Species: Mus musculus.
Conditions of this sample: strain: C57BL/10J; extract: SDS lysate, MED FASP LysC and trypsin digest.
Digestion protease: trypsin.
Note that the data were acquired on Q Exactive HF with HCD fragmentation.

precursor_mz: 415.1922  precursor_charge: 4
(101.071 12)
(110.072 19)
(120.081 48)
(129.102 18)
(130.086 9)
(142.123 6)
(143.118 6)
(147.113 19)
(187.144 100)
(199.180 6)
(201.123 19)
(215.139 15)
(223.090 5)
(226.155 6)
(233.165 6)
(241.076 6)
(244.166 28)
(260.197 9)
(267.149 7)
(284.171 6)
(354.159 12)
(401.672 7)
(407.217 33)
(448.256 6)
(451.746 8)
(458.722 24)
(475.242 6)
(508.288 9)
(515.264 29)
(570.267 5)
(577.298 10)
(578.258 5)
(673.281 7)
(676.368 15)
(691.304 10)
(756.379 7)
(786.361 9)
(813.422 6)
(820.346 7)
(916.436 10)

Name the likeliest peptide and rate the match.
#1 NRGFCFLEYEDHK	99%

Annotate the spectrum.
y1+ (147.113) | y2+ (284.171) | y5+ (691.304) | y6+ (820.346) | b4+ (475.242) | y1-H2O+ (129.102) | y1-NH3+ (130.086) | y2-NH3+ (267.149) | y6-H2O++ (401.672) | b6-H2O++ (354.159) | imm. H (110.072) | imm. F (120.081)

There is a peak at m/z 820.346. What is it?
m/z 820.346 is labelled y6+, which refers to the last 6 residues (EYEDHK), charge 1+.

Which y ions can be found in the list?
y1, y2, y5 and y6.

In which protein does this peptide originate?
Heterogeneous nuclear ribonucleoprotein Q (Syncrip, Q7TMK9), residues 285 to 297 (shared; other genes: 1).

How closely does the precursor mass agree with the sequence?
The deviation from the calculated m/z of 415.1911 is +2.5 ppm.